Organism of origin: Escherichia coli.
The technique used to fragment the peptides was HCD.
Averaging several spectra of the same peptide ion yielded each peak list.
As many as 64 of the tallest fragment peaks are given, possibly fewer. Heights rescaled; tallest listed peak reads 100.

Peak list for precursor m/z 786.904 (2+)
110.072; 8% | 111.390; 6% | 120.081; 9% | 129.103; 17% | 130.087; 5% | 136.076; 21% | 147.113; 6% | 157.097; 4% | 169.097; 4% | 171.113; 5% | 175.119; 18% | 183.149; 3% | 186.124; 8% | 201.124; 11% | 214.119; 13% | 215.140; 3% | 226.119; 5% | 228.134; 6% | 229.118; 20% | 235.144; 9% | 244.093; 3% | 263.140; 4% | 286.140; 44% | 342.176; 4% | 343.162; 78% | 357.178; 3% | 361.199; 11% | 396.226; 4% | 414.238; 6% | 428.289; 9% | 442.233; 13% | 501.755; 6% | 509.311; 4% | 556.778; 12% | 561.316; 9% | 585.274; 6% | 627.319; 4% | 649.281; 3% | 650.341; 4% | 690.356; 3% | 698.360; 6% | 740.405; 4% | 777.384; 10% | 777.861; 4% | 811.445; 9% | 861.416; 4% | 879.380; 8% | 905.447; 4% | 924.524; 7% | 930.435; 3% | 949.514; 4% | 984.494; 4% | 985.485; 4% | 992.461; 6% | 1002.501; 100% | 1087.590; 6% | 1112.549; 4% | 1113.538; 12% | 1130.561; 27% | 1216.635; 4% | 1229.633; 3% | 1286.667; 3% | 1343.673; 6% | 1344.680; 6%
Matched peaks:
175.12 y1
585.27 y5
698.36 y6
811.45 y7
924.52 y8
1087.59 y9
1216.64 y10
1344.68 y12
229.12 b2
286.14 b3
357.18 b4
649.28 b6
201.12 a2
110.07 H immonium
136.08 Y immonium
Sequence: DIGAQ(deam)YIIIGHSER
Match probability: 0.99
Modified residues: deamidation on Q5
Formula: C69H109N19O23
Explained intensity: 26%
Backbone bonds with an ion: 9 of 13
From protein: Triosephosphate isomerase (tpiA, P0A858)
Location: 85-98